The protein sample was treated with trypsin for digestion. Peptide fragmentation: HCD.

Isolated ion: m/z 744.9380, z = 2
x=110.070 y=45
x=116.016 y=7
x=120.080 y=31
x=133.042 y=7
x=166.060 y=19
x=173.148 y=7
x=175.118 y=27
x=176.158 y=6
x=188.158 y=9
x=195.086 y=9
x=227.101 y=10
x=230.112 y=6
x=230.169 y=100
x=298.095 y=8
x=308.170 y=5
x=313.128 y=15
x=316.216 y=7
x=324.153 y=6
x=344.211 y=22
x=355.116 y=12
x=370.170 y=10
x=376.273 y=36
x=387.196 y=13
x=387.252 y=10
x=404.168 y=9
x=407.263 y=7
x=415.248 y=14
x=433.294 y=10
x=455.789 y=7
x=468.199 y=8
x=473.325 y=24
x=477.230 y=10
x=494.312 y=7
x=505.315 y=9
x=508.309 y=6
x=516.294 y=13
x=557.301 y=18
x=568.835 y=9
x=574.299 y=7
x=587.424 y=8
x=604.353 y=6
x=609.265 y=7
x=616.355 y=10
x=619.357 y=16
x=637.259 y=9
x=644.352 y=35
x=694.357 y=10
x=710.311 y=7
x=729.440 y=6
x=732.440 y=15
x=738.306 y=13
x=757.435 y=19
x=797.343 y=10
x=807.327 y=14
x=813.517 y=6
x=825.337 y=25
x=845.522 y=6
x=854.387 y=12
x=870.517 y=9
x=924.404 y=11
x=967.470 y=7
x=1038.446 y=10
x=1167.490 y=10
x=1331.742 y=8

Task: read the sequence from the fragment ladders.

Given a precursor m/z of 744.9380 and a charge of 2+, the neutral mass equals 1487.861 Da.

y series read C-terminus first; origin at water plus a proton (19.018):
y1 376.273: +357.255 = K(+229.16)
y2 505.315: +129.042 = E
y3 619.357: +114.042 = N
y4 732.440: +113.083 = L/I
y5 845.522: +113.082 = L/I
Delta (MH+ - last y): 643.35 = a gap (residues unknown)

b ladder from the N-terminus, baseline proton = 1.007:
b1 344.211: +343.204 = N with the terminal +229.16
b2 415.248: +71.037 = A
b3 516.294: +101.046 = T
b4 644.352: +128.058 = Q
b5 757.435: +113.083 = L/I
b6 870.517: +113.082 = L/I
From the final b ion to the full peptide (MH+, water subtracted): 600.34 = a gap (residues unknown)

Peptide: (+229.16)-NATQILNEK(+229.16) | calculated mass: 1487.871 Da. These steps cannot tell L from I.

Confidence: near certain, 99%
What each peak is:
* 230.169 = whole tag
* 316.216 = a(1)
* 344.211 = b(1)
* 376.273 = y(1)
* 387.252 = a(2)
* 415.248 = b(2)
* 505.315 = y(2)
* 516.294 = b(3)
* 616.355 = a(4)
* 619.357 = y(3)
* 644.352 = b(4)
* 729.440 = a(5)
* 732.440 = y(4)
* 757.435 = b(5)
* 845.522 = y(5)
* 870.517 = b(6)